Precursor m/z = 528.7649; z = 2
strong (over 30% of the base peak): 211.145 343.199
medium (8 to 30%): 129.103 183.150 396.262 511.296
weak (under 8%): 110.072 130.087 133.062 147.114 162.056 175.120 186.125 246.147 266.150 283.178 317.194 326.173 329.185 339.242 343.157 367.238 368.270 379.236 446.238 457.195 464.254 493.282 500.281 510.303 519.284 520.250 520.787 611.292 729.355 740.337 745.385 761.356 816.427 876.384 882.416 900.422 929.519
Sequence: RQNPDEAAR
Estimated confidence: 90%
Other contenders: none
Modifications: none
Elemental formula: C41H69N17O16
Theoretical neutral mass: 1055.5108 Da
Bonds covered: 4 of 8
Species: Nitratidesulfovibrio vulgaris
Order not shown by the fragments: Q2-D5
Fragment assignments: {"175.120": "y1", "317.194": "y3", "520.250": "precursor-NH3++", "446.238": "y4", "611.292": "b5", "900.422": "y8", "882.416": "b8", "740.337": "b6"}

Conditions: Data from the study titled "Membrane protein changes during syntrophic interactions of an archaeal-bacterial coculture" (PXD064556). Species listed for the study: Nitratidesulfovibrio vulgaris str. Hildenborough and Methanococcus maripaludis S2. The sample: material: whole cells; medium: CCMA medium, anaerobic, 37 °C; time: stationary phase. The digest was prepared with trypsin. Tandem mass spectra were obtained on Orbitrap Exploris 480 by means of HCD fragmentation.